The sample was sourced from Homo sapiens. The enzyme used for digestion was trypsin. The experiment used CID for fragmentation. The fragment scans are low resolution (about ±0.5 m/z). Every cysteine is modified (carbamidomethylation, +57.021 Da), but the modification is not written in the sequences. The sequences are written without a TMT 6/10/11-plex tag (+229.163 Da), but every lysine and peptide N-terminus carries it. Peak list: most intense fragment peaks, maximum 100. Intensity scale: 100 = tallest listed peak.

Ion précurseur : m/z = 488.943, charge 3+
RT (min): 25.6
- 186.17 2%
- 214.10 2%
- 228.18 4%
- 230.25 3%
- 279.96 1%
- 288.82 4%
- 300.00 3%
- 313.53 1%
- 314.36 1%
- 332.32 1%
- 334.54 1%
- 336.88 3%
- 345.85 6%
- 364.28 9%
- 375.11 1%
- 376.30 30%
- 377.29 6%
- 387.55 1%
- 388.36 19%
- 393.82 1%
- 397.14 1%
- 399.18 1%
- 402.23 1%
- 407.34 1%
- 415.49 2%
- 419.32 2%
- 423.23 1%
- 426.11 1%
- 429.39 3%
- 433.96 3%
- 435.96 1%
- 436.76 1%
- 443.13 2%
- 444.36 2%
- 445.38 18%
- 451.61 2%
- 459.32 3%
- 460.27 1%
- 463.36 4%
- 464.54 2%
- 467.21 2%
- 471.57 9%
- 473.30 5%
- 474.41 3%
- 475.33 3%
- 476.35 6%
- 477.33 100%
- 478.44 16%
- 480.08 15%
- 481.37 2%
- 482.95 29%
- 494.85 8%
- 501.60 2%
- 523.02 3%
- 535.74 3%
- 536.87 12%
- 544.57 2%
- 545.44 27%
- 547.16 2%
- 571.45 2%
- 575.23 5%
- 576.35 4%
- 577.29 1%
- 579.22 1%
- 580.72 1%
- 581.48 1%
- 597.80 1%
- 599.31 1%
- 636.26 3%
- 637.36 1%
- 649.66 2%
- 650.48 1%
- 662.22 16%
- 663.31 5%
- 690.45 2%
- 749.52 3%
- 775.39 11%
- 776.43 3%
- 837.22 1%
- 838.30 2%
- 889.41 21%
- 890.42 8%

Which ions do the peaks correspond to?
376.30,y1
477.33,y2
288.82,y3^2
345.85,y4^2
476.35,b2
662.22,b4
775.39,b5
388.36,b5^2
889.41,b6
445.38,b6^2
494.85,b7^2
545.44,b8^2
459.32,y2-H2O
482.95,parent-H2O^3
377.29,y1 isotope
478.44,y2 isotope
663.31,b4 isotope
776.43,b5 isotope
890.42,b6 isotope

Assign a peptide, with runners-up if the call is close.
MDADINVTK
Est. probability: 0.99

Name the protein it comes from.
Formin-binding protein 1 (FNBP1, Q96RU3), residues 158 to 166.

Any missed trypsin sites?
No missed sites.

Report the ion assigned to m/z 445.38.
m/z 445.38 is assigned as b6^2, that is, the first 6 residues (MDADIN), charge 2+.

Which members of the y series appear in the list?
y1, y2, y3 and y4.